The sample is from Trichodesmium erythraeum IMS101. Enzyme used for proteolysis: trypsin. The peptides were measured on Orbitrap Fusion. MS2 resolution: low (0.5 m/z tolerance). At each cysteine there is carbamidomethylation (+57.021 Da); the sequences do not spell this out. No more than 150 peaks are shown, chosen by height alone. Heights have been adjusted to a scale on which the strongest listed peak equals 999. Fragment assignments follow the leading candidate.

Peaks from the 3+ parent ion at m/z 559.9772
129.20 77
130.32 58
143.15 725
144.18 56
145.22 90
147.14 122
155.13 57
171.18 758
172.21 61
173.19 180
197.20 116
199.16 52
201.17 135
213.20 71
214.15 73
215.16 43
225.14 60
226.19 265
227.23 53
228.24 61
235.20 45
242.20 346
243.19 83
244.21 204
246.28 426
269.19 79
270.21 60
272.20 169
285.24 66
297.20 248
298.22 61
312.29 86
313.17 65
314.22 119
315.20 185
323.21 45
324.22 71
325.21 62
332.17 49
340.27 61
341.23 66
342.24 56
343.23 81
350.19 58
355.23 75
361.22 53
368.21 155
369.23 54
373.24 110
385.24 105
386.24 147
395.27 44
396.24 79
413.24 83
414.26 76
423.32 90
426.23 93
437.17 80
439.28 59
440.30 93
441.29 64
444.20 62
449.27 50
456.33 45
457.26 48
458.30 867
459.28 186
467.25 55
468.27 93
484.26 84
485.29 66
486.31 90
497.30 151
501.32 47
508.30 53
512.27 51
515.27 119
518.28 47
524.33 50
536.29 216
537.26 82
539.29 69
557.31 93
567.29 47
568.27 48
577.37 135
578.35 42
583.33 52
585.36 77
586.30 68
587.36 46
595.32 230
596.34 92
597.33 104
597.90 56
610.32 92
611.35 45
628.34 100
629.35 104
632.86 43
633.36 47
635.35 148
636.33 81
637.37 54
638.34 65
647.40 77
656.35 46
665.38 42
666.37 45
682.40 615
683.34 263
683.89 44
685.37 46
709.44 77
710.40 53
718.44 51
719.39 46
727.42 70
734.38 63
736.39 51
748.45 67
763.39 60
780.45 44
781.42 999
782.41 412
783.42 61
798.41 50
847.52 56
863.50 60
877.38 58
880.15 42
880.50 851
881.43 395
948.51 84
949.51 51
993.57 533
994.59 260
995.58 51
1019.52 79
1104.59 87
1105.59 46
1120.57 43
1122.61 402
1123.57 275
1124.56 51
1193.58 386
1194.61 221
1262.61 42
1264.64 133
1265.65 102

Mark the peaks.
147.14 = y1 +K | 246.28 = y2 +V | 361.22 = y3 +D | 458.30 = y4 +P | 595.32 = y5 +H | 682.40 = y6 +S | 781.42 = y7 +V | 880.50 = y8 +V | 993.57 = y9 +L | 497.30 = y9 2+ | 1122.61 = y10 +E | 1193.58 = y11 +A | 597.33 = y11 2+ | 1264.64 = y12 +A | 632.86 = y12 2+ | 171.18 = b2 +VA | 242.20 = b3 +A | 685.37 = b8 | 798.41 = b9 +L | 577.37 = y5-H2O | 665.38 = y6-NH3 | 763.39 = y7-H2O | 1104.59 = y10-H2O | 396.24 = b5-H2O | 467.25 = b6-H2O | 143.15 = a2 | 214.15 = a3 | 386.24 = a5 | 343.23 = b8 2+ or y3-H2O | 440.30 = y4-H2O or b10-H2O 2+ | 459.28 = y4 isotope | 596.34 = y5 isotope | 782.41 = y7 isotope | 881.43 = y8 isotope | 994.59 = y9 isotope | 1123.57 = y10 isotope | 1194.61 = y11 isotope | 1265.65 = y12 isotope

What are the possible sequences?
VAAATAAELVVSHPDVK
How sure: secure, 99%

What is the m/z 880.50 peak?
At m/z 880.50 the ion is y8, which denotes the last 8 residues (VVSHPDVK), charge 1+.